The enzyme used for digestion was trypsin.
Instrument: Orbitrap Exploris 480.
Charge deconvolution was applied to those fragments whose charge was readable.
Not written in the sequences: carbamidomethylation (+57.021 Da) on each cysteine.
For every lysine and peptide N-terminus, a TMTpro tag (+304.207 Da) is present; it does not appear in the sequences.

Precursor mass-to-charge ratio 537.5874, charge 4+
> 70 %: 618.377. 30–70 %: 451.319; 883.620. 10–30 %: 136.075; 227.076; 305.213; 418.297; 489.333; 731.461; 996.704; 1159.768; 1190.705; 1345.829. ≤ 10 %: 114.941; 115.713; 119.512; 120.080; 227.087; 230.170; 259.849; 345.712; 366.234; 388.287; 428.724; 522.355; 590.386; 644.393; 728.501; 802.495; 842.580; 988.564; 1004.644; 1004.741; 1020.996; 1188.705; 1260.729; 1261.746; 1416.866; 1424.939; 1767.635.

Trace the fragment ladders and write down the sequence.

Precursor (4+) at m/z 537.5874: neutral mass 2146.320 Da.

y ladder as read from the C-terminus, with water plus a proton (19.018) as the base:
y1 451.319: +432.301 = K(+304.21)
y2 883.620: +432.301 = K(+304.21)
y3 996.704: +113.084 = L/I
y4 1159.768: +163.064 = Y
y? 1345.829: +186.061 = a gap, perhaps W, or A + D, or E + G
y? 1416.866: +71.037 = A
Taking the last y ion from MH+ leaves 730.46 = residues not identified by this step

b ions in order from the N-terminus, measured from a proton (1.007):
b1 418.297: +417.290 = L/I with the terminal +304.21
b2 489.333: +71.036 = A
b3 618.377: +129.044 = E
b4 731.461: +113.084 = L/I
b5 802.495: +71.034 = A
b? 988.564: +186.069 = a gap, perhaps W, or A + D, or E + G

Sequence with mass gaps: LAELA<gap 186.069>YLKK. Mass does not tell L from I, so L stands for either.

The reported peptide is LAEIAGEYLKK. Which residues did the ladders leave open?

GE accounts for the 186.069 gap (calc. 186.064).
Calculated mass 2146.318 Da; observed 2146.320 Da.

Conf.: 99%
Assignments:
imm. Y	136.075
intact tag	305.213
b1	418.297
y1	451.319
b2	489.333
a3	590.386
b3	618.377
b4	731.461
b5	802.495
y2	883.620
b7	988.564
y3	996.704
y4	1159.768
y6	1345.829
y7	1416.866